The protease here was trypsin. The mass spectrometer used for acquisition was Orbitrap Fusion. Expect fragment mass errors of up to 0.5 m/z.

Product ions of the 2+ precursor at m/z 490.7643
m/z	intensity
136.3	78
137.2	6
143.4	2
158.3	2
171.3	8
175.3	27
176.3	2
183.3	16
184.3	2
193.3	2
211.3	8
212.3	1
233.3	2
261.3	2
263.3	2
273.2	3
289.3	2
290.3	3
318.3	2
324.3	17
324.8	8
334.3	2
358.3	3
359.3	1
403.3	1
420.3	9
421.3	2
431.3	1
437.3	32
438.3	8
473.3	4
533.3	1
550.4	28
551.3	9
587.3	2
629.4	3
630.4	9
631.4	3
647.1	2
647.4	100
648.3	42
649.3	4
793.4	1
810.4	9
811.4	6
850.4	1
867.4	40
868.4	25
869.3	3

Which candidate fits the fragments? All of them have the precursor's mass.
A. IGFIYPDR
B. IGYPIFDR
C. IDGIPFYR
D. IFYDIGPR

It's B: IGYPIFDR.

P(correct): 99%
Fragment matches: 175.3: y1+, 290.3: y2+, 437.3: y3+, 550.4: y4+, 647.4: y5+, 324.3: y5++, 810.4: y6+, 867.4: y7+, 171.3: b2+, 431.3: b4+, 273.2: y2-NH3+, 420.3: y3-NH3+, 629.4: y5-H2O+, 630.4: y5-NH3+, 143.4: a2+, 136.3: Y immonium, 421.3: y3-NH3+ isotope, 438.3: y3+ isotope, 551.3: y4+ isotope, 631.4: y5-NH3+ isotope, 648.3: y5+ isotope, 811.4: y6+ isotope, 868.4: y7+ isotope